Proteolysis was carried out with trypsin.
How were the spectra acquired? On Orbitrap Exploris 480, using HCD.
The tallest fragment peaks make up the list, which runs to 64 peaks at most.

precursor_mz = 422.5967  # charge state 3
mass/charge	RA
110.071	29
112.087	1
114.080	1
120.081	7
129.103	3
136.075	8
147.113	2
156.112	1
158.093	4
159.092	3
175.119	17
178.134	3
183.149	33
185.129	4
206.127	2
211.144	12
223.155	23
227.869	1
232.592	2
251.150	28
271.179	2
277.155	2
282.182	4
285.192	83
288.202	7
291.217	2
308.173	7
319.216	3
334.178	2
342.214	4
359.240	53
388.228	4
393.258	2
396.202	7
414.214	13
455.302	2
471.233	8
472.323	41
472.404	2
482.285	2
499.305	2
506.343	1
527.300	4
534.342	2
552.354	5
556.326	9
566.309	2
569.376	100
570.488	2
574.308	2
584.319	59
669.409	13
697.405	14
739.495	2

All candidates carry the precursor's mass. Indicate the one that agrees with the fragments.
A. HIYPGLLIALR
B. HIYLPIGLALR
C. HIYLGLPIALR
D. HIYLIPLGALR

The answer is C.

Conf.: confident, 99%
Annotated peaks: y5 569.376 | y5²⁺ 285.192 | b5 584.319 | y3 359.240 | y4 472.323 | internal LP-CO 183.149 | immonium H 110.071 | b2 251.150 | a2 223.155 | y1 175.119 | b6 697.405 | b3 414.214 | a6 669.409 | internal LP 211.144 | a5 556.326 | immonium Y 136.075 | b3-H2O 396.202 | y2 288.202 | y5-NH3 552.354 | internal PIA 282.182 | y3-NH3 342.214 | y1-NH3 158.093 | b4 527.300 | internal IA 185.129 | internal IY 277.155 | internal YLG 334.178 | y2-NH3 271.179 | b5-H2O 566.309 | y4-NH3 455.302 | a4 499.305 | immonium R-NH3 112.087